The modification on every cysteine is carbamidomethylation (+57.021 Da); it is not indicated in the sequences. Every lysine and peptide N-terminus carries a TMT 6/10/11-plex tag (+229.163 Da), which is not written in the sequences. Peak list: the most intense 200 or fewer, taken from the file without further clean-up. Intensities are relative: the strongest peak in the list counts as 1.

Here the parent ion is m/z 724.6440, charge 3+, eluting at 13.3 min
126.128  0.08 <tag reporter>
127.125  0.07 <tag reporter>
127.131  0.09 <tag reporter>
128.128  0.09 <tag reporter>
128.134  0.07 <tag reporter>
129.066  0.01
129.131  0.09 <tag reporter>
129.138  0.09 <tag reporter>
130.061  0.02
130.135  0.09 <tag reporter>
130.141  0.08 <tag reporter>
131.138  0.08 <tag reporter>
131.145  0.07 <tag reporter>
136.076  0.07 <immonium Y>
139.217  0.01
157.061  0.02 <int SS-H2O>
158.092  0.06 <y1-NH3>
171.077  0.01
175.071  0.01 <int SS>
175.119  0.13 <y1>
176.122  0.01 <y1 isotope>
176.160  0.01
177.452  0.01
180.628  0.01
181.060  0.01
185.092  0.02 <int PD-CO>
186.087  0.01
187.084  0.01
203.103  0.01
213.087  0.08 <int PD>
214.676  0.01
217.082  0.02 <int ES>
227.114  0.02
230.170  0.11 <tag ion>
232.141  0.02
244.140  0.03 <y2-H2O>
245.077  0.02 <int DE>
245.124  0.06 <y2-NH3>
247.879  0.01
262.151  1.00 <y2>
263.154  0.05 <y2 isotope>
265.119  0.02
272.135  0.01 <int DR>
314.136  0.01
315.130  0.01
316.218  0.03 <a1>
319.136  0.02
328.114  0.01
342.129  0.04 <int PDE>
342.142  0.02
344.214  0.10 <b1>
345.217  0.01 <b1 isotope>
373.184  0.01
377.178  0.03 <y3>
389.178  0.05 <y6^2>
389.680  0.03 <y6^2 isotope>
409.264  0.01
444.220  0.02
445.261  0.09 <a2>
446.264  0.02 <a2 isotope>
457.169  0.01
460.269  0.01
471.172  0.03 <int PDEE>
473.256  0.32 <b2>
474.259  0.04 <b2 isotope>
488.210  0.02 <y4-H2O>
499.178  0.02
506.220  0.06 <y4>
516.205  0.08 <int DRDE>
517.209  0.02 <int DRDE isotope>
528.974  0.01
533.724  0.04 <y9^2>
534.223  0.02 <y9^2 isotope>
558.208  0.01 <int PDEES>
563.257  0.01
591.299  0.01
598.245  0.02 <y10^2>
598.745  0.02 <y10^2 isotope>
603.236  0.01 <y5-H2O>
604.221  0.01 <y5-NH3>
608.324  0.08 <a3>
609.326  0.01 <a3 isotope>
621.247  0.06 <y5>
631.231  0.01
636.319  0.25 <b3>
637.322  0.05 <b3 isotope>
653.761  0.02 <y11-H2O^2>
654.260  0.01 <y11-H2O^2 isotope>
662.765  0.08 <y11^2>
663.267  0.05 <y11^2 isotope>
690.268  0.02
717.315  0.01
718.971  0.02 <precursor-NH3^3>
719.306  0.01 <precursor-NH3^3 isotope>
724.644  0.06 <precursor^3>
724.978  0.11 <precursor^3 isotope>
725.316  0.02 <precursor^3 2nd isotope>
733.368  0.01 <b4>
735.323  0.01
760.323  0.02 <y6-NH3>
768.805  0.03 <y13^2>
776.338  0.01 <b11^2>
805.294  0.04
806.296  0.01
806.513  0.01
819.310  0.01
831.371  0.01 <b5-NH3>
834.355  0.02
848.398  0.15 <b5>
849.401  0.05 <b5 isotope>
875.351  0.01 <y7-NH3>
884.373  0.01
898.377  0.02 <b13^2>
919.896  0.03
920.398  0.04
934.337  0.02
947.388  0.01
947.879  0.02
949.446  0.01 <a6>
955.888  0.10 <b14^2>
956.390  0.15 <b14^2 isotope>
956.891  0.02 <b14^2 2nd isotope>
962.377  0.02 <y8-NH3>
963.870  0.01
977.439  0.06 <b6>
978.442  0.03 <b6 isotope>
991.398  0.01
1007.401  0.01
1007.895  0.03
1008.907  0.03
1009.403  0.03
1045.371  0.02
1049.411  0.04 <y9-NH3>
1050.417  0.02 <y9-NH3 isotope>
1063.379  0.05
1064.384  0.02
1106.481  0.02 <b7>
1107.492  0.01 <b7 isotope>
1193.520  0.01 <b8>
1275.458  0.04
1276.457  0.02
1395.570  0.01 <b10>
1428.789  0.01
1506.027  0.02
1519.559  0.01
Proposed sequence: NEYPDEESSDRDEDSR
Certainty: almost certain, 99%
Lower-ranked matches: n/a
Modified residues: only the fixed ones; Molecular formula: C83[13C]4H131N24[15N]O40; Calculated mass: 2170.9090 Da; Intensity explained: 85%; Taxon: Rattus norvegicus; Observed mass: 2170.910 Da

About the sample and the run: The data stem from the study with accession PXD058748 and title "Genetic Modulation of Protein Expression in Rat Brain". The biological material was derived from Rattus norvegicus. Recorded for this sample: material: whole brain. Digest: trypsin. Spectra were recorded on Orbitrap Fusion using HCD fragmentation.